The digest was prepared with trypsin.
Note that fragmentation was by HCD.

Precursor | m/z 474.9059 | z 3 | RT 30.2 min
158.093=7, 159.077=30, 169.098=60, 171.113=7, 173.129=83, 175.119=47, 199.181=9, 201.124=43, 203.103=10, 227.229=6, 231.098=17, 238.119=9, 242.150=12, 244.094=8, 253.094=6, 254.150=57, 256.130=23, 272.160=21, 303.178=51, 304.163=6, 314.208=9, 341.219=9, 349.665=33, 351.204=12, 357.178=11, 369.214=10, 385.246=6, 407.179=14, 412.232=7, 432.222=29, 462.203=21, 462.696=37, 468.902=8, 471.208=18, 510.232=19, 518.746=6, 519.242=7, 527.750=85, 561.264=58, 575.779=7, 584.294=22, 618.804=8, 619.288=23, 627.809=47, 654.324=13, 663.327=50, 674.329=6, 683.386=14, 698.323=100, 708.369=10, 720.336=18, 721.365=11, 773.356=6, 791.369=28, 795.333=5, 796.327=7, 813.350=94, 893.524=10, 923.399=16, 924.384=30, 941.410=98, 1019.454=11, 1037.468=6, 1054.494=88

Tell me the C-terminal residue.
Arginine, i.e. R.

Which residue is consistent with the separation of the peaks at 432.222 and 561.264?
The gap comes to 129.042. The residue that fits is glutamate (E), residue mass 129.043.

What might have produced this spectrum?
PASILQDHEEQR
Match confidence: near certain

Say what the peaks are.
y(1) +R at 175.12, y(2) +Q at 303.18, y(3) +E at 432.22, y(4) +E at 561.26, y(5) +H at 698.32, y(5)++ at 349.67, y(6) +D at 813.35, y(6)++ at 407.18, y(7) +Q at 941.41, y(7)++ at 471.21, y(8) +L at 1054.49, y(8)++ at 527.75, y(9)++ +I at 584.29, y(10)++ +S at 627.81, y(11)++ +A at 663.33, b(2) +PA at 169.10, b(3) +S at 256.13, b(4) +I at 369.21, y(1)-NH3 at 158.09, y(6)-H2O at 795.33, y(6)-NH3 at 796.33, y(7)-H2O at 923.40, y(7)-NH3 at 924.38, y(7)-H2O++ at 462.20, y(7)-NH3++ at 462.70, y(8)-NH3 at 1037.47, y(8)-H2O++ at 518.75, y(8)-NH3++ at 519.24, y(9)-NH3++ at 575.78, y(10)-H2O++ at 618.80, y(11)-H2O++ at 654.32, b(3)-H2O at 238.12, b(4)-H2O at 351.20, a(4) at 341.22, p-H2O+++ at 468.90, internal-AS at 159.08, internal-SI-CO at 173.13, internal-SI at 201.12, internal-LQ at 242.15, internal-QD at 244.09, internal-DH at 253.09, internal-ASI-H2O at 254.15, internal-ASI at 272.16, internal-SIL at 314.21, internal-LQD at 357.18, internal-ASIL at 385.25